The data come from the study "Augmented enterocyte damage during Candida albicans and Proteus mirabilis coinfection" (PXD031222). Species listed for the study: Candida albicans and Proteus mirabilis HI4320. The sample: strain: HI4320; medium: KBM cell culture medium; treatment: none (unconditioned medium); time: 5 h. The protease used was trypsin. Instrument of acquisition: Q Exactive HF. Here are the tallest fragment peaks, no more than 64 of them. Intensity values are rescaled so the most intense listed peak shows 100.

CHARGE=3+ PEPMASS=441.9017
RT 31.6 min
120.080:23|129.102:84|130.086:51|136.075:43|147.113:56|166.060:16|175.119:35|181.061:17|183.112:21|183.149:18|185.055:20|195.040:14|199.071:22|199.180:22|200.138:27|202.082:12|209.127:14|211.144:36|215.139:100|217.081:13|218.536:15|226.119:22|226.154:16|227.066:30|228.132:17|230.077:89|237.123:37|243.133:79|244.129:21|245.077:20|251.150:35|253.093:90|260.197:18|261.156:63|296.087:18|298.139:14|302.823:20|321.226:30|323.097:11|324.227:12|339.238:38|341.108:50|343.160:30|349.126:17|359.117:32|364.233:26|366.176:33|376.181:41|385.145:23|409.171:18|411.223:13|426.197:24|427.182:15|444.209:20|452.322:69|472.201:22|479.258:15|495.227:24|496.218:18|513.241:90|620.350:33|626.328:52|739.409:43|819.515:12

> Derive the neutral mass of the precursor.
Multiplying (m/z − 1.00728) by 3 gives a neutral mass of 1322.683 Da.

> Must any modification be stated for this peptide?
No reportable modification.

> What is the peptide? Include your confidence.
- IEDNIIIHDNK - high

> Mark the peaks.
- 129.102: y1-18
- 130.086: y1-17
- 147.113: y1
- 215.139: a2
- 243.133: b2
- 244.129: y2-17
- 261.156: y2
- 341.108: int EDN-18
- 343.160: int DNI
- 359.117: int EDN
- 364.233: int IIH
- 366.176: int IHD
- 376.181: y3
- 444.209: a4
- 472.201: b4
- 479.258: int IIHD
- 495.227: y4-18
- 496.218: y4-17
- 513.241: y4
- 626.328: y5
- 739.409: y6

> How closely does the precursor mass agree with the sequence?
The deviation from the calculated m/z of 441.9016 is +0.2 ppm.

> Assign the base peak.
What appears at m/z 215.139 is a2, namely the first 2 residues (IE), charge 1+, minus CO.

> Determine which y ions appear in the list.
y1, y2, y3, y4, y5 and y6.

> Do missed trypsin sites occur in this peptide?
None.